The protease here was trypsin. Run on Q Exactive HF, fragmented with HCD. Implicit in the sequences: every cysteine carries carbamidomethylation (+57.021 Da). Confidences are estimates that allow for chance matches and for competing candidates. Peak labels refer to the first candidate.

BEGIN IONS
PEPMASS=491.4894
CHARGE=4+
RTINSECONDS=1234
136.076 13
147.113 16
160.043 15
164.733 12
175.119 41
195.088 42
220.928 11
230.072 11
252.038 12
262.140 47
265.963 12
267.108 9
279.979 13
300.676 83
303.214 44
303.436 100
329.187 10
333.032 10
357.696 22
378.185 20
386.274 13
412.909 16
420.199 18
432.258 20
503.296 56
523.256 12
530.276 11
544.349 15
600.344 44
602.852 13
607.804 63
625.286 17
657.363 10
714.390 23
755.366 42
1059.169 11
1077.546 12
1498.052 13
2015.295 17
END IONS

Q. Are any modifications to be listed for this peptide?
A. No reportable modification.

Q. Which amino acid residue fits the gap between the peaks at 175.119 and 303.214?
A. Gap 128.095: lysine (K), residue mass 128.095.

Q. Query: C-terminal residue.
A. It is arginine (R).

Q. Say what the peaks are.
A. y1 175.119 | b2 195.088 | y5^2 300.676 | y2 303.214 | y6^2 329.187 | y7^2 357.696 | b4 420.199 | y3 432.258 | y4 503.296 | b5-H2O 530.276 | y5 600.344 | b12^2 625.286 | y6 657.363 | y7 714.390

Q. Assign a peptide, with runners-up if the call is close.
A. HGPQKQNEGASDGGPAEKR [almost certain, 99%]